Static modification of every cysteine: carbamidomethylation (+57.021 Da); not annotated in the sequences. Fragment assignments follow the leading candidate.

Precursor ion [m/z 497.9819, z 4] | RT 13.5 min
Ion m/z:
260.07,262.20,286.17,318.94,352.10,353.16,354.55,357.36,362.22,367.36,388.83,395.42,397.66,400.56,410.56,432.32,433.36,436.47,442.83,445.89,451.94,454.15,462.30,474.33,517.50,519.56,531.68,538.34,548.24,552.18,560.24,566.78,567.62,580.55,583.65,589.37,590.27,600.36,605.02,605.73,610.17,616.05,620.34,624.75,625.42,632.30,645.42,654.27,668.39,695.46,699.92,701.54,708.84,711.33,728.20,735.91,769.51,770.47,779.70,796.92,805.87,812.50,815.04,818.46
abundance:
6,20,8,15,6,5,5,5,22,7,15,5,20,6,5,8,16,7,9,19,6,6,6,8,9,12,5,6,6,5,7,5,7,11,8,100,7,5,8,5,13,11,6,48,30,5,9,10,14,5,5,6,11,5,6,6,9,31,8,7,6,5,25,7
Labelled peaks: 262.20 [y2 +SR] | 432.32 [y4 +AV] | 519.56 [y5 +S] | 769.51 [y7 +SY] | 589.37 [y11++] | 624.75 [y12++ +A] | 668.39 [y13++ +S] | 812.50 [b9] | 779.70 [b16++] | 815.04 [b17++ +A] | 580.55 [y11-H2O++] | 616.05 [y12-H2O++] | 770.47 [b16-H2O++] | 654.27 [b7 or b14++]
Peptide: GTEHASASAN[+0.9840]GHVSYSAVSR
ID confidence: very likely, 90%
PTMs: deamidation on N10 | Elemental formula: C81H125N27O32 | Calculated mass: 1987.8984 Da | Error: +0.0 ppm | Share of listed intensity explained: 43% | Cleavages seen: 8 of 19 | Precursor neutral mass: 1987.898 Da | Residues whose order the peaks leave open: G1-A7, N10-V13, S14-Y15, S19-R20

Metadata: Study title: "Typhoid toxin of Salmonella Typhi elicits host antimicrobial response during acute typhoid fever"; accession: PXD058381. Biological source: Homo sapiens. The sample: material: blood plasma, immunodepleted of 14 abundant proteins. Proteins were cut into peptides with trypsin. Fragmentation by CID; spectra measured on LTQ Orbitrap Elite. Low-resolution MS/MS; allow 0.5 m/z on fragment masses.